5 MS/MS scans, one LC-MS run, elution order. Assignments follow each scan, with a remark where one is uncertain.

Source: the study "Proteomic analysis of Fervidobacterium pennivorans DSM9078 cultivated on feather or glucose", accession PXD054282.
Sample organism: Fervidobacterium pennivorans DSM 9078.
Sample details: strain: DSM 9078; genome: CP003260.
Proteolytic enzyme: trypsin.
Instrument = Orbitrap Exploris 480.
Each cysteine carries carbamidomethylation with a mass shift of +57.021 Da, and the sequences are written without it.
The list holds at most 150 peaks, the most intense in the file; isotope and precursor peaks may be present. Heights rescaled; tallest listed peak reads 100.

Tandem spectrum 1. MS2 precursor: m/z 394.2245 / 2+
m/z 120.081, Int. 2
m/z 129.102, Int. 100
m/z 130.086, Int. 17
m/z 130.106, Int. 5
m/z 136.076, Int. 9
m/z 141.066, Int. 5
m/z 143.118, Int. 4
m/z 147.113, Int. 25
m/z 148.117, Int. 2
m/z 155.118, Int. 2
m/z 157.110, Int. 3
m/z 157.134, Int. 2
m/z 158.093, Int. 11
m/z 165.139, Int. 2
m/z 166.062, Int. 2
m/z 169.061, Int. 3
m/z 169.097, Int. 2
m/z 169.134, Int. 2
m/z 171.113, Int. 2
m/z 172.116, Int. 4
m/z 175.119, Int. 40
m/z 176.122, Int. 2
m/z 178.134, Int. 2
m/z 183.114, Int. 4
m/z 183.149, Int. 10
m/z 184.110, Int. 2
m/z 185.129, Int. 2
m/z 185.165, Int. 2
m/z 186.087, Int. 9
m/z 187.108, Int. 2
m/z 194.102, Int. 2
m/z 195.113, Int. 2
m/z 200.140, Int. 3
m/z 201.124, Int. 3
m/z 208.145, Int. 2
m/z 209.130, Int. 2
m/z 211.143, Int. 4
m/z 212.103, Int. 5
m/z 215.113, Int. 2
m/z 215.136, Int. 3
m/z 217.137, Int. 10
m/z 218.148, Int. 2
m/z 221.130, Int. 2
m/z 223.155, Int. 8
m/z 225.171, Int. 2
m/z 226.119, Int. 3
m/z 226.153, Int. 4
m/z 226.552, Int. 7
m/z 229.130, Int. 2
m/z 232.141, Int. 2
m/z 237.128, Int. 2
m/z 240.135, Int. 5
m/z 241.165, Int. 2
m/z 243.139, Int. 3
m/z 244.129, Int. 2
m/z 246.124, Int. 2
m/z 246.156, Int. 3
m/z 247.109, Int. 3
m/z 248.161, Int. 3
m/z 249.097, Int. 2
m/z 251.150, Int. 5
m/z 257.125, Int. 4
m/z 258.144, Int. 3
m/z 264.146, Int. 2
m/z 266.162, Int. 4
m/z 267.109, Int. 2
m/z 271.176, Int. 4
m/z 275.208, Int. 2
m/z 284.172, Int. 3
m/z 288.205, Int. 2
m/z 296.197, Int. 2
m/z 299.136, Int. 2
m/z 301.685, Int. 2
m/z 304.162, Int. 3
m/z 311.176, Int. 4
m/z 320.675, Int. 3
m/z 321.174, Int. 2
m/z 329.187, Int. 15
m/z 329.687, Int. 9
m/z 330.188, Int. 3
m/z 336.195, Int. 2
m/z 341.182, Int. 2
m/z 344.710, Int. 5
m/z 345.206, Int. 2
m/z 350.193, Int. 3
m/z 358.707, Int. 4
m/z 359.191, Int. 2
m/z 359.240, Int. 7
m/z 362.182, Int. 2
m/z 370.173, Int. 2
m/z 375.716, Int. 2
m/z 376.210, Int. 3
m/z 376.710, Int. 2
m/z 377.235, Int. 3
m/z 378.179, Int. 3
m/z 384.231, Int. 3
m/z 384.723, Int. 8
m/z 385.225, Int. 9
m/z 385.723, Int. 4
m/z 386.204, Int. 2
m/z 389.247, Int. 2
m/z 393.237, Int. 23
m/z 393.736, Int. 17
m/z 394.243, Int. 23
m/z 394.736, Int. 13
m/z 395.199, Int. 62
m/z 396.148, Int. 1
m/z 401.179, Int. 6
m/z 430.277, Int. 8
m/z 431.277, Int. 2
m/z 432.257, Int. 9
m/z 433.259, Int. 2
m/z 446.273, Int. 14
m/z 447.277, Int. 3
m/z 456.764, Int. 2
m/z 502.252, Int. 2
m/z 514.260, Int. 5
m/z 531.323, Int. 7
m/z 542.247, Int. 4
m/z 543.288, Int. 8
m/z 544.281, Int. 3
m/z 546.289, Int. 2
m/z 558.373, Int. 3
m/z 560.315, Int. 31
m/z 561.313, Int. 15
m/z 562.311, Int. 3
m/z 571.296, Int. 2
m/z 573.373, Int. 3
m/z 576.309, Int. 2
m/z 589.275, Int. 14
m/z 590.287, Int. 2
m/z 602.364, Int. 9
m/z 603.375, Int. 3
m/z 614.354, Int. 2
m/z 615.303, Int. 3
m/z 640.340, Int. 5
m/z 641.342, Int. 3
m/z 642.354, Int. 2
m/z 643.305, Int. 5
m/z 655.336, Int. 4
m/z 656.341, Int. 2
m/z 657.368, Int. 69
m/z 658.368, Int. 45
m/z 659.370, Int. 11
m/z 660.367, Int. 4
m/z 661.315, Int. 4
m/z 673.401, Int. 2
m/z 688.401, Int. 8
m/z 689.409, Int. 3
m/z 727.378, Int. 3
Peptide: no peptide assigned
Measured neutral mass: 786.434 Da

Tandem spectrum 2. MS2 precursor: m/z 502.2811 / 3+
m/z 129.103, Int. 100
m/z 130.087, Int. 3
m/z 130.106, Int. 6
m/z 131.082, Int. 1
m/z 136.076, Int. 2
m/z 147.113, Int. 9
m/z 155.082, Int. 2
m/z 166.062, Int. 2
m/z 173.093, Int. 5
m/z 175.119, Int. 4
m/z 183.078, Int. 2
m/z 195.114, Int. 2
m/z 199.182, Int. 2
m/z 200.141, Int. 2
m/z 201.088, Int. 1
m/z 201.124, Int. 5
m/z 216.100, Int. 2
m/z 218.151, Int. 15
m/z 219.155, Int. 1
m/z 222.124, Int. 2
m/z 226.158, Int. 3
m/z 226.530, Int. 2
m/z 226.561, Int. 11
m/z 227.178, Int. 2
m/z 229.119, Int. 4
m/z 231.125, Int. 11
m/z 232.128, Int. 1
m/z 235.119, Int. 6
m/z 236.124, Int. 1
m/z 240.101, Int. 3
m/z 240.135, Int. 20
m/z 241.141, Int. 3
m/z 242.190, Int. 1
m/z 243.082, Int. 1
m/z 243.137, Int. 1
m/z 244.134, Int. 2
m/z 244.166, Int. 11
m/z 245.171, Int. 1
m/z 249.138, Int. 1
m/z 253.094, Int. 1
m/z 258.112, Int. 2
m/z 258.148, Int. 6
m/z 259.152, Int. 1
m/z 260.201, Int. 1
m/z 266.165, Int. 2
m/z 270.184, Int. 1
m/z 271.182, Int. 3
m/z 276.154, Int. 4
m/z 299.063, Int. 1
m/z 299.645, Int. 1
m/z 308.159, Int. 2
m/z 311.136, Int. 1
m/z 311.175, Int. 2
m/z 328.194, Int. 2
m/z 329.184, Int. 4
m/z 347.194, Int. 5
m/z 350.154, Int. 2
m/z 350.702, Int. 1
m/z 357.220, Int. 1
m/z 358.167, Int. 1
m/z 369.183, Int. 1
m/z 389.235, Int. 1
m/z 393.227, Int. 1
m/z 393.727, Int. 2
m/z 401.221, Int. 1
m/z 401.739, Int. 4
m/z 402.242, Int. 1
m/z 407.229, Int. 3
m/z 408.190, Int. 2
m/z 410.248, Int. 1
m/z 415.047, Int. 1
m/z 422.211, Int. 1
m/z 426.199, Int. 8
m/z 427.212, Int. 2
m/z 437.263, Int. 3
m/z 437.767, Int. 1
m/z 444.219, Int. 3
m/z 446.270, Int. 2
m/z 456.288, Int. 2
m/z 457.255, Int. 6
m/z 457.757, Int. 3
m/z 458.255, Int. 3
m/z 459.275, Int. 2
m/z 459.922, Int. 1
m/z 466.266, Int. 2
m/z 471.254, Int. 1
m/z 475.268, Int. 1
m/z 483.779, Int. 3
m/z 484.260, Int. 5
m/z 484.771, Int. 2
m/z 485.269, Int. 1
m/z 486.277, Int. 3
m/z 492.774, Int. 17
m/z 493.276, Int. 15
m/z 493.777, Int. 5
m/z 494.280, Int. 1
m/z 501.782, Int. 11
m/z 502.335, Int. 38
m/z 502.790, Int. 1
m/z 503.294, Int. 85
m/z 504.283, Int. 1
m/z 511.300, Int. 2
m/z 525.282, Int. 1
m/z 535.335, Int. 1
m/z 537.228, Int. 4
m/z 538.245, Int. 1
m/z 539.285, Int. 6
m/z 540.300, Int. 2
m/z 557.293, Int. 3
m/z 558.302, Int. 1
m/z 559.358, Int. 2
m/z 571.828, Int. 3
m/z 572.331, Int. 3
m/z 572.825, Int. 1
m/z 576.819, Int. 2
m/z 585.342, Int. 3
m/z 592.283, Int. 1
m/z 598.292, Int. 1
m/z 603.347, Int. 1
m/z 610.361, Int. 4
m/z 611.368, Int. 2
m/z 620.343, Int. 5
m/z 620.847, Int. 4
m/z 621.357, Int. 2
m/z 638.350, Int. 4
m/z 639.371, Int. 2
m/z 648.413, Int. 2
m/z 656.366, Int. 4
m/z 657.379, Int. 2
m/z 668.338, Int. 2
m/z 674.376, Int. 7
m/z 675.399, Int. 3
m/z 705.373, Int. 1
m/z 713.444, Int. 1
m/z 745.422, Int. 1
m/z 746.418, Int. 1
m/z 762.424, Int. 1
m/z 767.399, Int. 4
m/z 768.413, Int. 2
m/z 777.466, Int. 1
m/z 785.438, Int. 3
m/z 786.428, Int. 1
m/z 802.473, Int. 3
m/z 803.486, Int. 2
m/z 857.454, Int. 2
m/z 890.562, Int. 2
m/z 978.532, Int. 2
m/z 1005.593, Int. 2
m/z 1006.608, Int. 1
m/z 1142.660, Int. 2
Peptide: KHPHDIEIKYPK
Confidence: 0.75
Also possible: none
Measured neutral mass: 1503.821 Da
Annotated peaks:
129.103  y1-H2O
244.166  y2
147.113  y1
130.106  y1-H2O iso1
620.343  y10^2+
620.847  y10^2+ iso1
407.229  y3
437.263  y7-NH3^2+
130.087  y1-NH3
226.158  y2-H2O
308.159  b5^2+
266.165  b2
136.076  imm Y
648.413  y5
777.466  y6
249.138  b2-NH3
437.767  y7-NH3^2+ iso1
245.171  y2 iso1
389.235  y6^2+
299.645  b5-NH3^2+
535.335  y4

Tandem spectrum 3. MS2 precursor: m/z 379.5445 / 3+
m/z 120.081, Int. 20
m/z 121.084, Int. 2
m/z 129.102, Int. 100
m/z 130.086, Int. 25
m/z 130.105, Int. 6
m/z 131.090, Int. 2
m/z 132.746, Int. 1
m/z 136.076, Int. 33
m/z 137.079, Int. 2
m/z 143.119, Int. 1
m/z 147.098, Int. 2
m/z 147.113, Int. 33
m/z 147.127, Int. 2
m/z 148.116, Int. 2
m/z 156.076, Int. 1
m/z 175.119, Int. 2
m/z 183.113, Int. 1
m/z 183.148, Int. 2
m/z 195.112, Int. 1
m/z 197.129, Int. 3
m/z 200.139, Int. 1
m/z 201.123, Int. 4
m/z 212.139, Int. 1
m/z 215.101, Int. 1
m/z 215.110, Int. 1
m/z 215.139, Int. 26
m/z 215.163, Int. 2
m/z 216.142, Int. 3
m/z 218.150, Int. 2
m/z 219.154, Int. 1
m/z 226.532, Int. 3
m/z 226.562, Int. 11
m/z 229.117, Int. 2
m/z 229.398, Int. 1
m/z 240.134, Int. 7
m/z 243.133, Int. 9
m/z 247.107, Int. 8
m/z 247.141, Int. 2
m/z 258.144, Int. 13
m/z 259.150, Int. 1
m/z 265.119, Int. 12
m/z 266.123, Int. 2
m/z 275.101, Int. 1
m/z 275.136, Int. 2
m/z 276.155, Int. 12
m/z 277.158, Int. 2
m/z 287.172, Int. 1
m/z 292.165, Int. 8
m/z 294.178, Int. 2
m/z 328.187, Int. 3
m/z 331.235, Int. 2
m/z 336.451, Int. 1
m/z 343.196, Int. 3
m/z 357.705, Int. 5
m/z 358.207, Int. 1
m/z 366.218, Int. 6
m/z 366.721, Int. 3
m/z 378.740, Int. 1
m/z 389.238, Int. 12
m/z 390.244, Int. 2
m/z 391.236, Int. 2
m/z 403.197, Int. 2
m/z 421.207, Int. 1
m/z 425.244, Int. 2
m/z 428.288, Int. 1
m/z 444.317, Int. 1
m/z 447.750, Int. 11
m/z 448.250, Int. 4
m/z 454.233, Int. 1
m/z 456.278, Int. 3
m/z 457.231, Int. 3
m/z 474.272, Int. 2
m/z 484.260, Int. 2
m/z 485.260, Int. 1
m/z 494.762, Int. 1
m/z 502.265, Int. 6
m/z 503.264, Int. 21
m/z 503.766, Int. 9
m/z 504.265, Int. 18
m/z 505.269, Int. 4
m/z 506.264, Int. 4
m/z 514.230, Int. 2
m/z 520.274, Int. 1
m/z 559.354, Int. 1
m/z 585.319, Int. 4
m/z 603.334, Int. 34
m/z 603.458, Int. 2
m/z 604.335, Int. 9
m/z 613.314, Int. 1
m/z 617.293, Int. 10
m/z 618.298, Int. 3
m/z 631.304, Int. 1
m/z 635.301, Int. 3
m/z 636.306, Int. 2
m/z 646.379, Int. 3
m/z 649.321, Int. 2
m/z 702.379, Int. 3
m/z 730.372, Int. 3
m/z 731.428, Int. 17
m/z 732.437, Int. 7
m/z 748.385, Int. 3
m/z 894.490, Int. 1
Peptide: LEYKVDIEK
Confidence: 0.90
Also possible: none
Calculated mass: 1135.6125 Da
Precursor mass error: -0.7 ppm
Matched intensity: 72%
Protein's organism: Fervidobacterium pennivorans
Measured neutral mass: 1135.612 Da
Annotated peaks:
129.102  y1-H2O
603.334  y5
136.076  imm Y
147.113  y1
215.139  a2
130.086  y1-NH3
503.264  y8-H2O^2+
731.428  y6
258.144  y2-H2O
276.155  y2
389.238  y3
447.750  y7^2+
604.335  y5 iso1
503.766  y8-H2O^2+ iso1
243.133  b2
292.165  int YK
732.437  y6 iso1
130.105  y1-H2O iso1
366.218  y6^2+
357.705  y6-NH3^2+
448.250  y7^2+ iso1
585.319  y5-H2O
201.123  int DI-CO
328.187  int VDI
343.196  int KVD
216.142  a2 iso1
456.278  int KVDI
366.721  y6^2+ iso1
457.231  int VDIE
730.372  b6-H2O
748.385  b6
137.079  imm Y iso1
403.197  int EYK-H2O
391.236  int YKV
229.117  int DI
390.244  y3 iso1
277.158  y2 iso1
131.090  y1-NH3 iso1
148.116  y1 iso1
259.150  y2-H2O iso1
358.207  y6-NH3^2+ iso1
520.274  int EYKV
894.490  y7
215.101  int VD
421.207  int EYK

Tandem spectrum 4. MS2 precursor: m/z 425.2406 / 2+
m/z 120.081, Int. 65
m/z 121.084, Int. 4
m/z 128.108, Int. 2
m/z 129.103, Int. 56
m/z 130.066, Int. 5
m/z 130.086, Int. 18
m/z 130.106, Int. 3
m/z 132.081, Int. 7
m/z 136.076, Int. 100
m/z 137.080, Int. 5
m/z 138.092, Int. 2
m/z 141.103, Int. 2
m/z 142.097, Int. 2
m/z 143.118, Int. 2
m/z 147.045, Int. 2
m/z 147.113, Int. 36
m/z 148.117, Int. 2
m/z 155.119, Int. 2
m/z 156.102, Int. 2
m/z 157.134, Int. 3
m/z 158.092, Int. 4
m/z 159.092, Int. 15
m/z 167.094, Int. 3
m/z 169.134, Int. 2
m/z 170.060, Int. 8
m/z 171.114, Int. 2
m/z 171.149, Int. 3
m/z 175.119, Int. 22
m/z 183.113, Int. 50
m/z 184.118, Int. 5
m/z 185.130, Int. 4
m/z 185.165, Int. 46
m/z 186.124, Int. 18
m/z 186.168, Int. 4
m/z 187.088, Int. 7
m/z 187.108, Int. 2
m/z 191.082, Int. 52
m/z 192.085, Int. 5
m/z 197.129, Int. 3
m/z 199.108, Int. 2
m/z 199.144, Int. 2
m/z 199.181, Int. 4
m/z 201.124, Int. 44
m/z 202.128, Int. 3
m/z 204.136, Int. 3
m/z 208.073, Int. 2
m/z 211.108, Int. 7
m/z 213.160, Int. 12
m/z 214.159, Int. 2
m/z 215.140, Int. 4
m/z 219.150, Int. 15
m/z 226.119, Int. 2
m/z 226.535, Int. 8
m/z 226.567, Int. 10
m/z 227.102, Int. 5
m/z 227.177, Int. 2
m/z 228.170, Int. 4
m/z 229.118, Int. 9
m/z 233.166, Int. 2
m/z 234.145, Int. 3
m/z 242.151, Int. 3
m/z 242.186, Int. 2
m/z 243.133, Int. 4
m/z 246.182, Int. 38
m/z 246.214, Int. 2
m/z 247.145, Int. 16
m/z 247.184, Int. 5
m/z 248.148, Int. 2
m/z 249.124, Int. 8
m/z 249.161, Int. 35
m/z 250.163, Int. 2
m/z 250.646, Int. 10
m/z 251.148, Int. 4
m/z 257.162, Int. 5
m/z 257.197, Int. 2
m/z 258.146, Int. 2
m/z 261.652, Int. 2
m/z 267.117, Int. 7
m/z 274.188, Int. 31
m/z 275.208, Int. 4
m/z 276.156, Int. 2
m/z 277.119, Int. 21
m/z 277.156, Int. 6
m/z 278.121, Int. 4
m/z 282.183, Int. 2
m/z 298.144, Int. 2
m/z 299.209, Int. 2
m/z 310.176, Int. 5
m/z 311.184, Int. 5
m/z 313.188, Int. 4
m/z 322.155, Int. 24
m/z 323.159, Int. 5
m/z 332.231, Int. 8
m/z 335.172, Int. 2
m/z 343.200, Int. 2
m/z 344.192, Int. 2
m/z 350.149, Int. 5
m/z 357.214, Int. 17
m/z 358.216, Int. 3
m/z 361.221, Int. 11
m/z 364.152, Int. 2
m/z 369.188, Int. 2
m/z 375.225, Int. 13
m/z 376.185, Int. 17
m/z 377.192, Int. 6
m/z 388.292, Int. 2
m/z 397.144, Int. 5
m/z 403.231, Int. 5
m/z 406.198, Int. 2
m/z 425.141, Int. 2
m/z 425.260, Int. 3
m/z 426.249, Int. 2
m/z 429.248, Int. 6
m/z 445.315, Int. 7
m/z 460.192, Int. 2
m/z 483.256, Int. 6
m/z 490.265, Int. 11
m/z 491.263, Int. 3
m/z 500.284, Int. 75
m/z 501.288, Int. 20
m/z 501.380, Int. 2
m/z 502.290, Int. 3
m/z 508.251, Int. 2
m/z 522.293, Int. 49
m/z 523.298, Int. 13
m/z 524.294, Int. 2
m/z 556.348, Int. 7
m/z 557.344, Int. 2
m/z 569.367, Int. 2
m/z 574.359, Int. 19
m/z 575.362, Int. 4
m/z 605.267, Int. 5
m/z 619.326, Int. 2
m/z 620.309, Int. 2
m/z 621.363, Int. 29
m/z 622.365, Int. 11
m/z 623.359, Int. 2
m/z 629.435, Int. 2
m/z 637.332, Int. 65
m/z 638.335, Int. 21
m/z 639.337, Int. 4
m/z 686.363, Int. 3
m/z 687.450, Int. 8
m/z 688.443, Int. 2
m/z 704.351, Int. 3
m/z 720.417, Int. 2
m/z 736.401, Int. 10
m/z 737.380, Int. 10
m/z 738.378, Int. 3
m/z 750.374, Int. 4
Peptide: EVVFEVK
Confidence: 0.85
Also possible: none
Calculated mass: 848.4644 Da
Precursor mass error: +2.7 ppm
Matched intensity: 30%
Protein's organism: Fervidobacterium pennivorans
Measured neutral mass: 848.467 Da
Annotated peaks:
120.081  imm F
129.103  y1-H2O
522.293  y4
201.124  a2
246.182  y2
147.113  y1
621.363  y5
130.086  y1-NH3
357.214  y3-H2O
376.185  int VFE
375.225  y3
523.298  y4 iso1
622.365  y5 iso1
229.118  b2
211.108  b2-H2O
377.192  int VFE iso1
311.184  y5^2+
310.176  b3-H2O
247.184  y2 iso1
228.170  y2-H2O
121.084  imm F iso1
202.128  a2 iso1
358.216  y3-H2O iso1
130.106  y1-H2O iso1
148.117  y1 iso1
261.652  y4^2+

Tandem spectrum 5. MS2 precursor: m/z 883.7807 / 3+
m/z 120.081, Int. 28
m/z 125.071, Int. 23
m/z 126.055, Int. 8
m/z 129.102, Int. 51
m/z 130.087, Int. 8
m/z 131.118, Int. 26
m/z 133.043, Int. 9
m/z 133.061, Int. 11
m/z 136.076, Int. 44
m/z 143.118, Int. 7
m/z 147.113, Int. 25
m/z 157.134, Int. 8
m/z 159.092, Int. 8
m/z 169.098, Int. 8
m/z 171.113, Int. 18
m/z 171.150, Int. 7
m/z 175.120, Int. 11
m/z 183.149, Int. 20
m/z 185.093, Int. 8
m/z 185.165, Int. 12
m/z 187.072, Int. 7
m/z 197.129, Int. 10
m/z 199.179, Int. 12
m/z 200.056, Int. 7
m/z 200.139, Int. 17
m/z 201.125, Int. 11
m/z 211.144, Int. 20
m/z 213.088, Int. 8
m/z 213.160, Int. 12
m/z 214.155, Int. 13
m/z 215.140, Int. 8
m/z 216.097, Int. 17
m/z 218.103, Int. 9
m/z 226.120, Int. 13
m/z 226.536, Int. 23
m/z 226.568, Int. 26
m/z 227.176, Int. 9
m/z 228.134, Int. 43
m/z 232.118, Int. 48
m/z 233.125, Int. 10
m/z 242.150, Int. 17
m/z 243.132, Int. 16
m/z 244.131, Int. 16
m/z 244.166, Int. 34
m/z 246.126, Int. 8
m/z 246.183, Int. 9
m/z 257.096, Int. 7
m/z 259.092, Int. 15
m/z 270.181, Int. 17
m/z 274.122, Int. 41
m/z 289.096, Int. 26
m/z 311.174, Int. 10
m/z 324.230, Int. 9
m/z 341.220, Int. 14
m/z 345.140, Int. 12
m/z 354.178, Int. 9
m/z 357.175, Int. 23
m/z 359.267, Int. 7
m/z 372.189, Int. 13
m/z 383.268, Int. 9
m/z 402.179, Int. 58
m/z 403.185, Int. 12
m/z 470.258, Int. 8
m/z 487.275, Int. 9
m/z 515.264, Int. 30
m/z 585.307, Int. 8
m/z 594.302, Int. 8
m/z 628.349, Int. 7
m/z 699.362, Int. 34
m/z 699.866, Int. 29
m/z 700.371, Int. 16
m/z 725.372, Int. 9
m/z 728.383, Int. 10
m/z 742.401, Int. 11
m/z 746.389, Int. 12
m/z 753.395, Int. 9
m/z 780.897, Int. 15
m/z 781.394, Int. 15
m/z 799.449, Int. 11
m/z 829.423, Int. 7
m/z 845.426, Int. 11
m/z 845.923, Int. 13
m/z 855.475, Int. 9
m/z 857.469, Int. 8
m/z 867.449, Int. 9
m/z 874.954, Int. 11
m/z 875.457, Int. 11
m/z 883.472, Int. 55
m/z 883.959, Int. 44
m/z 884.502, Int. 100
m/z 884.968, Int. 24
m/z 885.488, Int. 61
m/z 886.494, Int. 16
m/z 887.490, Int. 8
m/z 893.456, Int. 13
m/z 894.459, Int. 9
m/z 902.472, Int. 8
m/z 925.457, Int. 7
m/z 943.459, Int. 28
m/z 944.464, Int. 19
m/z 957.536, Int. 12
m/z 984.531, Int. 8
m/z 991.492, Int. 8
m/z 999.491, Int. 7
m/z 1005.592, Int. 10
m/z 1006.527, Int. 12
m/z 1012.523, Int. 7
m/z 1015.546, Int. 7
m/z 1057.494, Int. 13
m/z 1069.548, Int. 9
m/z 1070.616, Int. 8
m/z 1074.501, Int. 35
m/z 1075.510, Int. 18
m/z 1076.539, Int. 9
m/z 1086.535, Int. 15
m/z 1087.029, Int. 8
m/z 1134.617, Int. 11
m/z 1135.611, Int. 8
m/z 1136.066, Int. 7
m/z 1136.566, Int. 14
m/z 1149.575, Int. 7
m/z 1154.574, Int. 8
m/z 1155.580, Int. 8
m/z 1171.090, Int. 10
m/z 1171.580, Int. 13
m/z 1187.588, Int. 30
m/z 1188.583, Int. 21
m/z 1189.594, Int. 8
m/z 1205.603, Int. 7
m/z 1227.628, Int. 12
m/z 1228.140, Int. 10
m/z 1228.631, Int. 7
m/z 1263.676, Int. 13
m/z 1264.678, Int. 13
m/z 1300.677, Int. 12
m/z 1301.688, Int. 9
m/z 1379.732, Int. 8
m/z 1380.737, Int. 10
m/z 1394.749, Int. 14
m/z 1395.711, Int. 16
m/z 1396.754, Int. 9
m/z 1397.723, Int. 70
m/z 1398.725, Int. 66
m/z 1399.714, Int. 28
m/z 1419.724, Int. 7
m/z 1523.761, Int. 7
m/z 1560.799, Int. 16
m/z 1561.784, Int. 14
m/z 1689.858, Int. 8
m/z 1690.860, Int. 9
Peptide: unknown
Measured neutral mass: 2648.320 Da